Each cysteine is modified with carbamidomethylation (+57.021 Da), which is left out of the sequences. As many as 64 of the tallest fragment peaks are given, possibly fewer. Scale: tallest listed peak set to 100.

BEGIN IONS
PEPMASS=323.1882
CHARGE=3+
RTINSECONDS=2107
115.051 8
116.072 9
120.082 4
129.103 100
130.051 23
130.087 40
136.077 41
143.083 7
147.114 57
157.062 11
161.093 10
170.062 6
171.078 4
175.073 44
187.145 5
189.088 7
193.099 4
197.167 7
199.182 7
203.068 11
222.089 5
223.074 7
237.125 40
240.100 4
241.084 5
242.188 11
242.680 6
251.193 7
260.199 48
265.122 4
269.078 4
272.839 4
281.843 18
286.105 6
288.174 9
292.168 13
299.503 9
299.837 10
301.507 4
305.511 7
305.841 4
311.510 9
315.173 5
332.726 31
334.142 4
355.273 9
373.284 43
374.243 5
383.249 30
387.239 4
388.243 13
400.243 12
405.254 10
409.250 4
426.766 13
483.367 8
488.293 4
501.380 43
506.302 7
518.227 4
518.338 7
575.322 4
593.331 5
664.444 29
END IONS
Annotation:
m/z 129.103: y1-H2O
m/z 130.087: y1-NH3
m/z 136.077: immonium Y
m/z 147.114: y1
m/z 161.093: internal ST-CO
m/z 171.078: internal ST-H2O
m/z 175.073: a2
m/z 187.145: y3++
m/z 189.088: internal ST
m/z 203.068: b2
m/z 237.125: internal TY-CO
m/z 242.188: y2-H2O
m/z 242.680: y4-NH3++
m/z 251.193: y4++
m/z 260.199: y2
m/z 265.122: internal TY
m/z 286.105: b3-H2O
m/z 292.168: internal YK
m/z 332.726: y5++
m/z 355.273: y3-H2O
m/z 373.284: y3
m/z 374.243: y6-H2O++
m/z 383.249: y6++
m/z 405.254: internal YKL
m/z 426.766: y7++
m/z 483.367: y4-H2O
m/z 501.380: y4
m/z 506.302: internal TYKL
m/z 518.338: internal YKLL
m/z 664.444: y5
Best candidate: DSTYKLLK (confident)
Formula: C44H74N10O14
Monoisotopic mass: 966.5386 Da
Error: +4.3 ppm
Share of listed intensity explained: 74%
Bonds covered: 7 of 7
Species: Homo sapiens
Observed mass: 966.543 Da

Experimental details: Organism of origin: Homo sapiens. Digestion of the proteins employed trypsin. Fragmentation method: HCD.